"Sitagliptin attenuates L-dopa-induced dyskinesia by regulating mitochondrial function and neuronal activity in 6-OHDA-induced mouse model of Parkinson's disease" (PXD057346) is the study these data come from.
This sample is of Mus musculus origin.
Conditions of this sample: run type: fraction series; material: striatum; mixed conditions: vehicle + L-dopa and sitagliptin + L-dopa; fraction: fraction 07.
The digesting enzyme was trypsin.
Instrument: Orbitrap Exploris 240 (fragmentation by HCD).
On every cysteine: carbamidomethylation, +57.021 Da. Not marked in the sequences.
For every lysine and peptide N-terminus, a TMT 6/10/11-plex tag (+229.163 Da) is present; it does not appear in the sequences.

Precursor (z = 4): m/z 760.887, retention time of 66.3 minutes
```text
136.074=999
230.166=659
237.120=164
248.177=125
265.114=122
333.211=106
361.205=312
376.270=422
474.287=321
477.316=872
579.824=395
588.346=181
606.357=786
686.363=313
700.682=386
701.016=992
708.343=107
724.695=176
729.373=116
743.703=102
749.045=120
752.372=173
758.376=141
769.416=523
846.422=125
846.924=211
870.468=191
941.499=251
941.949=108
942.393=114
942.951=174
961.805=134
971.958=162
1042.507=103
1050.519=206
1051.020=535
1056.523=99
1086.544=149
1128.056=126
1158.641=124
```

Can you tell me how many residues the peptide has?
Peptide length = 19 residues.

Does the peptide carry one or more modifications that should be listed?
No, none.

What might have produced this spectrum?
MLPDKDCRYALYDATYETK - 0.99

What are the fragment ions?
mz,ion
136.074,imm. Y
477.316,y2
606.357,y3
230.166,whole tag
769.416,y4
376.270,y1
579.824,b6 2+
700.682,b13 3+
474.287,b2
686.363,b4
361.205,b1
941.499,y6
846.924,b10-NH3 2+ 13C
1050.519,b13 2+
870.468,y5
588.346,y3-H2O
237.120,internal TY-CO
1128.056,b15-NH3 2+
846.422,b10-NH3 2+
1158.641,b6
265.114,internal TY
729.373,b8-NH3 2+
941.949,y13 2+
333.211,a1
1056.523,y7